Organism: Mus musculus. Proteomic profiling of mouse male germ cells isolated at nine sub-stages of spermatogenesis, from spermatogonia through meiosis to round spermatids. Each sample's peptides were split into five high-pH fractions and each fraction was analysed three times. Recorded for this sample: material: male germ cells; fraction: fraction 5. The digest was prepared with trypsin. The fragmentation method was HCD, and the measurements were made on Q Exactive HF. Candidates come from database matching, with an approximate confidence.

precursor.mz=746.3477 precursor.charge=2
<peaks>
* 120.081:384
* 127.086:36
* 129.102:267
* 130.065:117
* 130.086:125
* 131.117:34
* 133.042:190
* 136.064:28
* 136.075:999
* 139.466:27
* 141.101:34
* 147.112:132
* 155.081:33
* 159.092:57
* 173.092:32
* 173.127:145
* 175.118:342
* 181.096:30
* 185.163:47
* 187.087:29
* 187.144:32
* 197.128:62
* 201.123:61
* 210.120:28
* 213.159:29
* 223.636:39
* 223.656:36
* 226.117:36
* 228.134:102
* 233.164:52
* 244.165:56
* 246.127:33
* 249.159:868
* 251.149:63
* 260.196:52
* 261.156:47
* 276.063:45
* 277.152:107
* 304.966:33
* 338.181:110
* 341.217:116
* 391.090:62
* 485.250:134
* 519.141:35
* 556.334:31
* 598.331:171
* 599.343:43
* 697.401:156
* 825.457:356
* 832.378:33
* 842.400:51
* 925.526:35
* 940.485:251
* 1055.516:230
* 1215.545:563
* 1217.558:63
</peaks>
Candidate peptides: {"YIC[Carbamidomethyl]DDGAVIFYR": "99%"}
Elemental formula: C68H98N16O20S
Calculated mass: 1490.6864 Da
Share of listed intensity explained: 72%
Bond coverage: 9 of 11
Observed mass: 1490.681 Da
Residues the ladder does not order: Y1-I2, G6-A7
Assignments:
immonium F 120.08
immonium C(cam) 133.04
immonium Y 136.08
y(1)+ 175.12
int(VI-CO) 185.16
int(VI) 213.16
int(GAV) 228.13
a(2)+ 249.16
int(C[Carbamidomethyl]D) 276.06
b(2)+ 277.15
y(2)+ 338.18
int(GAVI) 341.22
int(C[Carbamidomethyl]DD) 391.09
y(3)+ 485.25
y(4)+ 598.33
y(5)+ 697.40
y(7)+ 825.46
y(8)+ 940.49
y(9)+ 1055.52
y(10)+ 1215.55